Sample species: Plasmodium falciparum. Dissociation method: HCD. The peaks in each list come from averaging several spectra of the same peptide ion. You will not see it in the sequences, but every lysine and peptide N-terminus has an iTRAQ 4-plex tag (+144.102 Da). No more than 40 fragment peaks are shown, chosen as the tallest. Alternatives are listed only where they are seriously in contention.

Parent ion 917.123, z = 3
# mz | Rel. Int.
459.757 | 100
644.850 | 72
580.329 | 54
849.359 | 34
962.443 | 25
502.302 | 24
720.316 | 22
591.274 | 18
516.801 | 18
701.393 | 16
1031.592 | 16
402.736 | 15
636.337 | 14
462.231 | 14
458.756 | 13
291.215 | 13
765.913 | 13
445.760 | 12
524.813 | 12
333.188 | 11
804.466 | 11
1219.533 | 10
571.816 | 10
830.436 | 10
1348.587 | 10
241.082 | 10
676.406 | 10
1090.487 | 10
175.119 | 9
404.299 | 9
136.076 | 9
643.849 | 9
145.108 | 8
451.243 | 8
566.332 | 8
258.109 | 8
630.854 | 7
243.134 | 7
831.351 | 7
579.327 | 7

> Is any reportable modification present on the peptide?
No, none.

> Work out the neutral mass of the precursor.
Take the m/z, subtract 1.00728, multiply what remains by 3, and you get 2748.347 Da.

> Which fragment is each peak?
175.119	y1
333.188	y3
462.231	y4
591.274	y5
720.316	y6
849.359	y7
962.443	y8
1348.587	y11
676.406	b3
804.466	b4
402.736	b4++
459.757	b5++
1031.592	b6
580.329	b7++
644.850	b8++
701.393	b9++
765.913	b10++
830.436	b11++
831.351	y7-H2O
451.243	b5-NH3++
571.816	b7-NH3++
636.337	b8-NH3++
243.134	int(EL)
258.109	int(QE)
145.108	whole tag

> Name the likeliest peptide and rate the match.
KMQQNIQELEEQLEEEESAR - 99%

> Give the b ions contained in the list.
b3, b4, b5, b6, b7, b8, b9, b10 and b11.